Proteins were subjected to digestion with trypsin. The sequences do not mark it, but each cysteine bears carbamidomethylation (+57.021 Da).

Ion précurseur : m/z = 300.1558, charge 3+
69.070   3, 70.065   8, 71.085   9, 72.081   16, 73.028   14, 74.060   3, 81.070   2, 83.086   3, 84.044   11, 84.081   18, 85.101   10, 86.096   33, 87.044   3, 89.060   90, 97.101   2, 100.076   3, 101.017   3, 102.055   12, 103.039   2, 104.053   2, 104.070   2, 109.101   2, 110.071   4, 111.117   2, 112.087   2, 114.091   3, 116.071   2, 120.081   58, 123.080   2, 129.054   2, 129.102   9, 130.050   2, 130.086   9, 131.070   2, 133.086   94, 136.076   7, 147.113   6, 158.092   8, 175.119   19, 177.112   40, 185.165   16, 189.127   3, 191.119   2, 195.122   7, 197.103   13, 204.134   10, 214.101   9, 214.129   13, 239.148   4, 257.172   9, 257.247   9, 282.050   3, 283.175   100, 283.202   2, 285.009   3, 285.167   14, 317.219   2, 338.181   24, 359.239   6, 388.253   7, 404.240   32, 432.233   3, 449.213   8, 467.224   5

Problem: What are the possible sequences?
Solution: {"GRAFEYR": "95%"}

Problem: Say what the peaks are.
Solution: 175.119 -> y(1)+; 338.181 -> y(2)+; 467.224 -> y(3)+; 214.129 -> b(2)+; 285.167 -> b(3)+; 432.233 -> b(4)+; 158.092 -> y(1)-NH3+; 449.213 -> y(3)-H2O+; 197.103 -> b(2)-NH3+; 257.172 -> a(3)+; 404.240 -> a(4)+; 84.044 -> Imm-E-H2O; 102.055 -> Imm-E; 112.087 -> Imm-R-NH3; 120.081 -> Imm-F; 136.076 -> Imm-Y

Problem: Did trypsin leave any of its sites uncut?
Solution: Yes, 1; the enzyme did not cut after R2.

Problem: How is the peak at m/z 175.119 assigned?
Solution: The peak at m/z 175.119 is y(1)+: the last residue (R), charge 1+.